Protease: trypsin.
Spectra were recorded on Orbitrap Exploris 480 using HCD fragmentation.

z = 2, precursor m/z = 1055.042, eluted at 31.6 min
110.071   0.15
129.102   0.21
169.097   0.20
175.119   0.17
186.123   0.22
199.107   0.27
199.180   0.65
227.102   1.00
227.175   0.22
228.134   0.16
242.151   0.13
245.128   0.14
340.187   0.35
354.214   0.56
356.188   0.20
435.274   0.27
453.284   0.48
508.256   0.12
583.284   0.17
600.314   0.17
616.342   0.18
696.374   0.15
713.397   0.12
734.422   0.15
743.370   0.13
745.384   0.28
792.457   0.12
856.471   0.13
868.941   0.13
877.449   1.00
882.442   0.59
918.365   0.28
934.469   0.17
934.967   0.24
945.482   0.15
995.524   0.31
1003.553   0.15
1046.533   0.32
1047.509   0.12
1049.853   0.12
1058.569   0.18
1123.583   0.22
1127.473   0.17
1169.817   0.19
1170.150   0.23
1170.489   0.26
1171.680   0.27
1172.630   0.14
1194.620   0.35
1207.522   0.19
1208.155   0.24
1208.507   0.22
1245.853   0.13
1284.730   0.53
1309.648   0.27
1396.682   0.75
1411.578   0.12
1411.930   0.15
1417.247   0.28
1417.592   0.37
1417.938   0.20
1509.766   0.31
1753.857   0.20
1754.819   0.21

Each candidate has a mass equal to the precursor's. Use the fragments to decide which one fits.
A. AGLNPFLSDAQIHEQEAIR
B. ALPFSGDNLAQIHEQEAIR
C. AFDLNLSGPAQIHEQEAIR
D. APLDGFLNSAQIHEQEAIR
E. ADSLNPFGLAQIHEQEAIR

Candidate A. Ion matches (b and y): 16 for A, 7 for B, 7 for C, 8 for D and 7 for E.

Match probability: 99%
Peak identities:
ion	m/z
y15²⁺	877.45
y12	1396.68
y7	882.44
y10	1194.62
prec-NH3²⁺	1046.53
y13	1509.77
y8	995.52
y6	745.38
y11	1309.65
y16²⁺ M+1	934.97
y9	1123.58
b4	356.19
y5	616.34
b6-NH3	583.28
y16²⁺	934.47
y1	175.12
b6	600.31
imm. H	110.07
b7-NH3	696.37
b3	242.15
y15-NH3²⁺	868.94
b7	713.40